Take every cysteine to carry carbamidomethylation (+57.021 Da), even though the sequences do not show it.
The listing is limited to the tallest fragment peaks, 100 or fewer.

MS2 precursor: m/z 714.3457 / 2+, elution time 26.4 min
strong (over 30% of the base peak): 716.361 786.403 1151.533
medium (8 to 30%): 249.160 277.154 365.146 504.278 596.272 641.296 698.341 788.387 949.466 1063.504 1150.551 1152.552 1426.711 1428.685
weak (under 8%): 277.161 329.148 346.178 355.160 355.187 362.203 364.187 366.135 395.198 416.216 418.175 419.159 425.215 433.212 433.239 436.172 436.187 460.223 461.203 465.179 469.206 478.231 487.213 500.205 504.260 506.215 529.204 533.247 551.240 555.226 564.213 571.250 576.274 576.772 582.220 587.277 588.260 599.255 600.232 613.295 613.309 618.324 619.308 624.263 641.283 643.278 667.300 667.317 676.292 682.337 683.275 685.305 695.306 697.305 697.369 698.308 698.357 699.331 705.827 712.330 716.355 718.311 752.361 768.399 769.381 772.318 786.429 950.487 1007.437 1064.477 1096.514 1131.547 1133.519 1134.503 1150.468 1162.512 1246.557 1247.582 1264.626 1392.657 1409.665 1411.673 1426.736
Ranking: {"YISNYAPNAANTK as its M+1 isotope": 0.75, "YISNYAPN[Deamidated]AANTK": 0.10}
Fragment assignments, assuming the first:
a2 249.16
b2 277.15
b3-H2O 346.18
y3 362.20
b3 364.19
int SNY 365.15
y4-NH3 416.22
y4 433.24
b4-H2O 460.22
b4-NH3 461.20
b4 478.23
y5 504.28
a5 613.30
y6 618.32
b5-NH3 624.26
b5 641.30
b6-NH3 695.31
y7-H2O 697.37
y7-NH3 698.34
b6 712.33
y8-H2O 768.40
y8-NH3 769.38
y8 786.40
y9 949.47
y10 1063.50
y11-NH3 1133.52
y11 1150.55
b11-NH3 1162.51

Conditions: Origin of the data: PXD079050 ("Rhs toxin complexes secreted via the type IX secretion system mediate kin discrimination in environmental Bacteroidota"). Sample source (organism): Chryseobacterium nematophagum. The peptides come from proteins digested with trypsin. Measurements were performed with timsTOF HT as the instrument.